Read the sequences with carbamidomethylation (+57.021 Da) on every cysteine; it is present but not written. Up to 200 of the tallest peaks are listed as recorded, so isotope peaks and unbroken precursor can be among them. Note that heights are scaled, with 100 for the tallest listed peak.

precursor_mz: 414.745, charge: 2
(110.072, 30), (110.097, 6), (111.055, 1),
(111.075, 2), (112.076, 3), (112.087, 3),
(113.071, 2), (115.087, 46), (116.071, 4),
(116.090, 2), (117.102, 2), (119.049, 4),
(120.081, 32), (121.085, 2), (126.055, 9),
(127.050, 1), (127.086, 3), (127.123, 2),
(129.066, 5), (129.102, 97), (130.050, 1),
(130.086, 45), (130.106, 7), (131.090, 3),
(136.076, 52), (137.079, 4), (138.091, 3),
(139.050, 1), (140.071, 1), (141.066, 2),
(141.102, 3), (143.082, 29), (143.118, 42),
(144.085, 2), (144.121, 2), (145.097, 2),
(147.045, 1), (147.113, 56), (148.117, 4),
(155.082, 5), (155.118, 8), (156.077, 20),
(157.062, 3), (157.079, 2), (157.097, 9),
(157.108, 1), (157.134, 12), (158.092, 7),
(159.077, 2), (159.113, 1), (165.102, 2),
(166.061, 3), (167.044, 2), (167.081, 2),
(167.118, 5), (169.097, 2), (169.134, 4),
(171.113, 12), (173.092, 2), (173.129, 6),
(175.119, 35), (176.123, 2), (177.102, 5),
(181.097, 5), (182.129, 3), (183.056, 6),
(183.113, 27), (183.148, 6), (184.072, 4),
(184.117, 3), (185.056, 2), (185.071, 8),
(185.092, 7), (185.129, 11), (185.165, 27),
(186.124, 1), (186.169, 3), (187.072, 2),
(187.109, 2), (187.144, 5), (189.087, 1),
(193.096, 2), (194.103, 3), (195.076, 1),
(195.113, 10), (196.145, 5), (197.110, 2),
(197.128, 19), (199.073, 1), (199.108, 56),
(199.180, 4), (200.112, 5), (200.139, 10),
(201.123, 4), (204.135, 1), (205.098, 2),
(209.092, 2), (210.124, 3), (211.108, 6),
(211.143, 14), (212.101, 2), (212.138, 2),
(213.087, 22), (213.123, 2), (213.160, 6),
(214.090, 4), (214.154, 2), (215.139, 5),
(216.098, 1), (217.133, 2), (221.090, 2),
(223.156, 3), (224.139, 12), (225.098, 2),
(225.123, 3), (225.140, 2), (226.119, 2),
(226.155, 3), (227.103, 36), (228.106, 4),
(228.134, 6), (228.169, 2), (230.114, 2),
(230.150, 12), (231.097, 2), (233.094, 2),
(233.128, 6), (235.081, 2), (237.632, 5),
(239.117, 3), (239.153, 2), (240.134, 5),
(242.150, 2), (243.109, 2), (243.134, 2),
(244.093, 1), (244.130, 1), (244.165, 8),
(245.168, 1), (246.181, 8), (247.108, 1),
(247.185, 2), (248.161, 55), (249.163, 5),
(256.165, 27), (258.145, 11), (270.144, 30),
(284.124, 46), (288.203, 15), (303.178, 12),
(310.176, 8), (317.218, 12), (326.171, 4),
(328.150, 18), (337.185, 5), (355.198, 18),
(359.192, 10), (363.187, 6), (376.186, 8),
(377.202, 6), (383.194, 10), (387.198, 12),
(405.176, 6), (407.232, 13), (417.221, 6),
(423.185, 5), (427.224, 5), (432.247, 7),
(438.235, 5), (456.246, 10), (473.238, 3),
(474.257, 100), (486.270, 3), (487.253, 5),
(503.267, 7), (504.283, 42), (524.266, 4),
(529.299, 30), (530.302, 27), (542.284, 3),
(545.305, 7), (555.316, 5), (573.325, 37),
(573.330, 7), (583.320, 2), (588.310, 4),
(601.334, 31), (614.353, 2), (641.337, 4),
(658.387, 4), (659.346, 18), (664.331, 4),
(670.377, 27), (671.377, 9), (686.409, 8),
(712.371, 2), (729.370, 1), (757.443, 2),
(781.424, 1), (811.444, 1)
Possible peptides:
1. AALVPETK [firm]
Mods: none | Elemental formula: C37H65N9O12 | Calculated monoisotopic mass: 827.4753 Da | Cleavages seen: 7 of 7 | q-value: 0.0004 | Precursor neutral mass: 827.475 Da | Termini: one end was not made by the enzyme
Peaks accounted for:
115.087	a2
116.090	a2 iso1
129.102	y1-H2O
130.086	y1-NH3
130.106	y1-H2O iso1
131.090	y1-NH3 iso1
143.082	b2
144.085	b2 iso1
147.113	y1
148.117	y1 iso1
228.169	a3
230.150	y2-H2O
237.632	y4(2+)
248.161	y2
249.163	y2 iso1
256.165	b3
326.171	int VPE
328.150	int PET
359.192	y3-H2O
377.202	y3
456.246	y4-H2O
474.257	y4
555.316	y5-H2O
573.325	y5
686.409	y6
757.443	y7

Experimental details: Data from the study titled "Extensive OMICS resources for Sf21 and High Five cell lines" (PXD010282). The study covers Spodoptera frugiperda and Trichoplusia ni. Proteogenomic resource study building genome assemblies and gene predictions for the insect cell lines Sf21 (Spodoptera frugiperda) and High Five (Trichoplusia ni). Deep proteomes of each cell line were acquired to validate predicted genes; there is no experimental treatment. Experimental condition: strain: Sf21; material: cells; extract: tryptic peptides, high pH reversed-phase prefractionated; method: MaxQuant Andromeda peak list, HCD FTMS. The digest was prepared with trypsin. Fragments with a clear isotope pattern were recalculated as singly charged ions.